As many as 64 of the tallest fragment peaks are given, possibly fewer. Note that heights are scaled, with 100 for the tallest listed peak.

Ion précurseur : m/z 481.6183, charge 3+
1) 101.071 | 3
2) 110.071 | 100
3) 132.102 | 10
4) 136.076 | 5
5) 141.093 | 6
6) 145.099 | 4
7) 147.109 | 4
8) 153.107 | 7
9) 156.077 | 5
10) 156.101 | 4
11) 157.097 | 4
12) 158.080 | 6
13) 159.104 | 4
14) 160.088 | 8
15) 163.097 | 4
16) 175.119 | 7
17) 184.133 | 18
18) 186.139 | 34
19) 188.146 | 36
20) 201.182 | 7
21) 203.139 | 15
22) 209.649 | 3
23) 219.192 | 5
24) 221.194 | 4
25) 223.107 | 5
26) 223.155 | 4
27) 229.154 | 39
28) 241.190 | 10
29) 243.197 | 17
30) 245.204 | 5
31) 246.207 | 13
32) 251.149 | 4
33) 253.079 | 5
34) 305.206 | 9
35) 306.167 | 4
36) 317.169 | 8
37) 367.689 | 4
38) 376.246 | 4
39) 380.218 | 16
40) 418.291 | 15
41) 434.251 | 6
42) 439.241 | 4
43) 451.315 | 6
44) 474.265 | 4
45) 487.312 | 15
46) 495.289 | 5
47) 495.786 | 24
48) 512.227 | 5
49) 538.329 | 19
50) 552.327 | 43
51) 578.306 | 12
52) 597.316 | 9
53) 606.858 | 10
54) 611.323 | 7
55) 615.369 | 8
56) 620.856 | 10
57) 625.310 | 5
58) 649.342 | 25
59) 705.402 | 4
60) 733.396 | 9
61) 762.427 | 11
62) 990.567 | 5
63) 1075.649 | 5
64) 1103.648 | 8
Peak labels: 110.071 -> immonium H | 203.139 -> y2 | 439.241 -> b5^2 | 495.786 -> b6^2 | 552.327 -> b7^2 | 620.856 -> b8^2 | 705.402 -> b3-H2O | 990.567 -> b6 | 1075.649 -> a7 | 1103.648 -> b7
Peptide call: [iTRAQ8plex]-FDRPGILHIA (confidence 0.25); alternatively something unlisted (confidence 0.75)
Neutral mass: 1441.833 Da

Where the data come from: Species sampled: Penaeus vannamei. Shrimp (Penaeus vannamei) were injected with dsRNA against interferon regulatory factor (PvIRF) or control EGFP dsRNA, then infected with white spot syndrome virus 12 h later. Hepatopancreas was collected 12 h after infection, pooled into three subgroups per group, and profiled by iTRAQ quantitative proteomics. Enzymatic digestion was performed using trypsin. The peptides were measured on Q Exactive HF.